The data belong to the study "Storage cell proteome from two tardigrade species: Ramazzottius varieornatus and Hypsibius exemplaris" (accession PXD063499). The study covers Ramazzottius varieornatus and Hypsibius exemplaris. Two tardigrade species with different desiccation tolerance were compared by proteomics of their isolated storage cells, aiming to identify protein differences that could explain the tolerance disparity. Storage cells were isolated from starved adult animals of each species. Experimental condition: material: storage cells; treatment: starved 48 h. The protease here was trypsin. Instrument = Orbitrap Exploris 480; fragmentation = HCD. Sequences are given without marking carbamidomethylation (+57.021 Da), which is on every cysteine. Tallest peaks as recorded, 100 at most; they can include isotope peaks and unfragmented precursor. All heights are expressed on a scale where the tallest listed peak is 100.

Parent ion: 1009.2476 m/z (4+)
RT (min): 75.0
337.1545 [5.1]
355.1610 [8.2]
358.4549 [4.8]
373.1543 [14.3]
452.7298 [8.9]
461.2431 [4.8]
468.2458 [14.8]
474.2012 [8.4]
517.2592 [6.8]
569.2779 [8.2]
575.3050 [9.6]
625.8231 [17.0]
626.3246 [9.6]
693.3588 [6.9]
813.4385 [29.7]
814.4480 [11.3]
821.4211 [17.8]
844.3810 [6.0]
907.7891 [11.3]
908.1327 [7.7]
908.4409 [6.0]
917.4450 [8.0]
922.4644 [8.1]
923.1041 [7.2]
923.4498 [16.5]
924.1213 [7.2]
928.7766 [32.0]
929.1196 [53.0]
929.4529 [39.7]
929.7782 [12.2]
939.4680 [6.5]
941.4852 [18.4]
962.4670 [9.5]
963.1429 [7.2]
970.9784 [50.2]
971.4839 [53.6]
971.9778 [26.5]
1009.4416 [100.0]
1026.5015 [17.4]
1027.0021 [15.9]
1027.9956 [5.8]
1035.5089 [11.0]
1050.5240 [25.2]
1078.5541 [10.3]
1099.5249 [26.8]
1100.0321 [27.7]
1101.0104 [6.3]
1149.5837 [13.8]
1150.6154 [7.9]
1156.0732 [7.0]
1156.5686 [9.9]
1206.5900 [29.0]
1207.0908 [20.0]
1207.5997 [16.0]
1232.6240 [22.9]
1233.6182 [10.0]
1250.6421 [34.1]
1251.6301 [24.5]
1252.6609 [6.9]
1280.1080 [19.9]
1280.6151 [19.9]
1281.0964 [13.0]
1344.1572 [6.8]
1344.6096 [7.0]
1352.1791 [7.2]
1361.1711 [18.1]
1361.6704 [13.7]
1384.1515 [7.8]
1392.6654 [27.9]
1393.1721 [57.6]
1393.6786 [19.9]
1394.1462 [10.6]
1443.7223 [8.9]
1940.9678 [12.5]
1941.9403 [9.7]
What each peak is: internal-PEQ 355.1610 | internal-PQM[+15.9949] 373.1543 | b(4) 468.2458 | internal-TPQM[+15.9949] 474.2012 | b(6) 693.3588 | y(6) 813.4385 | y(6) M+1 814.4480 | b(7) 821.4211 | b(8) 922.4644 | y(22)+++ 928.7766 | y(7) 941.4852 | y(23)+++ 962.4670 | y(15)++ 970.9784 | y(15)++ M+1 971.4839 | y(15)++ M+2 971.9778 | y(16)-NH3++ 1026.5015 | y(16)-NH3++ M+1 1027.0021 | b(9) 1050.5240 | y(8) 1078.5541 | y(17)++ 1099.5249 | y(17)++ M+1 1100.0321 | b(10) 1149.5837 | y(18)++ 1156.0732 | y(18)++ M+1 1156.5686 | y(19)++ 1206.5900 | y(19)++ M+1 1207.0908 | y(19)++ M+2 1207.5997 | b(11)-H2O 1232.6240 | b(11)-H2O M+1 1233.6182 | b(11) 1250.6421 | y(20)++ 1280.1080 | y(20)++ M+1 1280.6151 | y(21)++ 1344.1572 | y(22)-NH3++ 1384.1515 | y(22)++ 1392.6654 | y(22)++ M+1 1393.1721 | y(22)++ M+2 1393.6786 | y(15) 1940.9678
Leading candidate: LPEQPQQTQVTPQM[+15.9949]TLEQPQYAQQFHQPLQYHR, probability 90% or PLEQPQQTQVTPQM[+15.9949]TLEQPQYAQQFHQPLQYHR, probability 5%
The order of two neighbouring residues is in doubt.
Mods: oxidation on M14; Precursor mass error: +1.8 ppm; Share of listed intensity explained: 60%; Bond coverage: 16 of 32; Neutral mass: 4032.961 Da